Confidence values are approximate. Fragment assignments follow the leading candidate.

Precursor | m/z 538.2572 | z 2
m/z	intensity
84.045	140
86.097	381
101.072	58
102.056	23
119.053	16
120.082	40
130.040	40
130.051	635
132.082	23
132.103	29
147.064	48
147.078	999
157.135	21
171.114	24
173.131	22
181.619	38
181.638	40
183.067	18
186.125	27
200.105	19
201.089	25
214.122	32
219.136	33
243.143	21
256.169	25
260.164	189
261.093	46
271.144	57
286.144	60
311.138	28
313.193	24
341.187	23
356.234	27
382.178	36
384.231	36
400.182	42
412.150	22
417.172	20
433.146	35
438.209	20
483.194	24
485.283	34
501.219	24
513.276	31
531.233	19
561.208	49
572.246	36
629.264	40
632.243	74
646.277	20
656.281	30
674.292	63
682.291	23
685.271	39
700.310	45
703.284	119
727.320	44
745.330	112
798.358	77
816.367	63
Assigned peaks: y1 (147.08), y2 (260.16), b2 (171.11), b3 (286.14), b7 (674.29), b8 (745.33), b9 (816.37), y1-NH3 (130.05), y3-H2O (313.19), y4-H2O (384.23), y6-NH3 (513.28), b7-H2O (656.28), b8-H2O (727.32), b9-H2O (798.36), internal GAA (200.11), internal AAA (214.12), internal AAI (256.17), internal ME (261.09), internal GAAA (271.14), internal GDME (433.15), imm E-H2O (84.05), imm L/I (86.10), imm Q (101.07), imm E (102.06)
Proposed peptide: IGDMEGAAAIQ [0.99]
Mods: none
Error: -1.6 ppm
Intensity explained: 73%
Bond coverage: 6 of 10
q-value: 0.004
Observed mass: 1074.500 Da
Specificity: one end was not made by the enzyme

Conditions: The specimen is from Arabidopsis thaliana. Sample details: genotype: DCS1 overexpression (YFP tag); treatment: immunoprecipitation bait DCS1 (YFP tag). Enzymatic digestion was performed using trypsin. The instrument in this experiment was Orbitrap Fusion; ions were fragmented by HCD.